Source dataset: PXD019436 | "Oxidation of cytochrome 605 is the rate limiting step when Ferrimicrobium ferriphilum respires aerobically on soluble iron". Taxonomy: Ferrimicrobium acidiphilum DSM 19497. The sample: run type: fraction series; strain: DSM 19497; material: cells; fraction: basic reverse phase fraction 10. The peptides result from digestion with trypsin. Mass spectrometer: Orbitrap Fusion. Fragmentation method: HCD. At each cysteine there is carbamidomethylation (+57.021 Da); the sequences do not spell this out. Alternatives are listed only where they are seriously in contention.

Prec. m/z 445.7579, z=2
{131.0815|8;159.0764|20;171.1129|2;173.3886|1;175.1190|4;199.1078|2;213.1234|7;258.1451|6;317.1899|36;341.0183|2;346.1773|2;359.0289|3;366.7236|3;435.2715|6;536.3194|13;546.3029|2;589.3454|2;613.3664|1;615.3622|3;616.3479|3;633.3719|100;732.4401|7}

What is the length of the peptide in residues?
8 amino acid residues.

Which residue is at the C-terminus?
Arginine [R].

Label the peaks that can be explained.
y1 = 175.1190, y3 = 435.2715, y4 = 536.3194, y5 = 633.3719, y5^2 = 317.1899, y6 = 732.4401, y6^2 = 366.7236, b2 = 159.0764, b3 = 258.1451, y5-H2O = 615.3622, y5-NH3 = 616.3479, a2 = 131.0815, AV internal = 171.1129, PT internal = 199.1078, PTF internal = 346.1773

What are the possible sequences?
SAVPTFLR (prob. 99%)